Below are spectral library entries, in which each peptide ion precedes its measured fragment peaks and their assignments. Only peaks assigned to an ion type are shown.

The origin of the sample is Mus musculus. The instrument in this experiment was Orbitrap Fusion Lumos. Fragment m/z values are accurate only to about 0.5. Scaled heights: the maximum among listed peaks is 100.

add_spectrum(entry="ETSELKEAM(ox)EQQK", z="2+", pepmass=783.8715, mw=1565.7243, peakList=[(129.13,100,"y1-H2O"),(146.99,46,"y1"),(258.11,66,"y2-NH3"),(300.07,30,"b3-H2O"),(429.16,61,"b4-H2O"),(447.19,41,"b4"),(668.98,49,"y11++"),(719.37,64,"y12++"),(750.17,34,"y6"),(879.43,46,"y7"),(1007.45,49,"y8")])
ID confidence: near certain, 99%

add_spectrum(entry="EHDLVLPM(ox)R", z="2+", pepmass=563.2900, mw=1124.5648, peakList=[(175.13,72,"y1"),(249.03,100,"b2-H2O"),(267.09,78,"b2"),(364.11,80,"b3-H2O"),(382.10,50,"b3"),(419.27,48,"y3"),(430.39,28,"y7++"),(532.27,56,"y4"),(576.22,29,"b5-H2O"),(631.34,50,"y5"),(744.46,28,"y6"),(859.46,35,"y7")])
ID confidence: near certain, 99%

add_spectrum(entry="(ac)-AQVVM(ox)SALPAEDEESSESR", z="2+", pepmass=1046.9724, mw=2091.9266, peakList=[(175.13,6,"y1"),(214.16,5,"a2"),(242.10,74,"b2"),(244.11,5,"y2-H2O"),(262.15,13,"y2"),(313.13,12,"a3"),(341.20,70,"b3"),(440.18,47,"b4"),(441.17,13,"b4 M+1"),(478.26,5,"y4"),(565.22,12,"y5"),(570.29,5,"b5-NH3"),(587.33,17,"b5"),(656.15,9,"b6-H2O"),(694.27,10,"y6"),(727.34,5,"b7-H2O"),(823.26,16,"y7"),(824.30,5,"y7 M+1"),(938.35,8,"y8"),(939.30,6,"y8 M+1"),(1217.49,11,"y11-H2O"),(1218.53,9,"y11-H2O M+1"),(1235.47,100,"y11"),(1236.51,42,"y11 M+1"),(1348.54,17,"y12"),(1349.55,7,"y12 M+1"),(1419.51,5,"y13")])
ID confidence: near certain, 99%

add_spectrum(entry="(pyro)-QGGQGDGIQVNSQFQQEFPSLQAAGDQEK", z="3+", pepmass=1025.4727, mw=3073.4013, peakList=[(129.12,26,"y1-H2O"),(258.21,27,"y2-H2O"),(276.05,20,"y2"),(354.17,45,"b4"),(387.15,23,"y3-NH3"),(394.12,21,"b5-NH3"),(404.19,34,"y3"),(411.18,32,"b5"),(526.18,27,"b6"),(566.18,22,"b7-NH3"),(576.20,51,"y5"),(583.10,55,"b7"),(647.27,32,"y6"),(696.30,25,"b8"),(718.35,32,"y7"),(829.29,19,"y8-NH3 or y15-H2O++"),(846.31,39,"y8"),(905.40,19,"b10-H2O"),(1046.51,26,"y10"),(1143.49,100,"y11"),(1144.54,69,"y11 M+1"),(1290.62,26,"y12"),(1291.71,17,"y12 M+1")])
ID confidence: near certain, 99%

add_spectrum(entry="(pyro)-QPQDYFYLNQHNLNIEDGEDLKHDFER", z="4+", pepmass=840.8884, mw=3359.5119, peakList=[(136.01,34,"Y immonium"),(175.08,27,"y1"),(181.05,13,"a2"),(209.11,26,"b2"),(226.15,17,"y3++"),(337.18,46,"b3"),(352.26,20,"y5++"),(416.38,15,"y6++"),(451.23,25,"y3"),(452.14,100,"b4"),(453.09,25,"b4 M+1"),(472.94,20,"y7++"),(530.22,14,"y8++"),(566.25,26,"y4"),(615.27,19,"b5"),(623.33,33,"y10++"),(694.51,13,"y17+++"),(703.26,47,"y5"),(704.30,26,"y5 M+1"),(745.50,13,"y12++"),(775.25,19,"y19+++"),(801.93,17,"y13++"),(831.28,21,"y6"),(859.39,18,"y14++"),(867.32,19,"y21+++"),(915.58,17,"y15++"),(944.40,17,"y7"),(972.47,18,"y16++"),(1040.96,20,"y17++"),(1059.64,16,"y8"),(1245.56,16,"y10"),(1246.63,12,"y10 M+1"),(1360.60,12,"y11")])
ID confidence: near certain, 99%

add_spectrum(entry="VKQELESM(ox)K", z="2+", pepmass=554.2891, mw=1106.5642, peakList=[(129.14,100,"y1-H2O"),(147.11,11,"y1"),(211.22,5,"b2-NH3"),(228.11,10,"b2"),(356.17,8,"b3"),(381.19,9,"y3"),(504.92,14,"y8++"),(510.12,6,"y4"),(623.22,8,"y5"),(752.32,8,"y6"),(863.42,9,"y7-NH3"),(880.34,12,"y7"),(881.37,6,"y7 M+1")])
ID confidence: near certain, 99%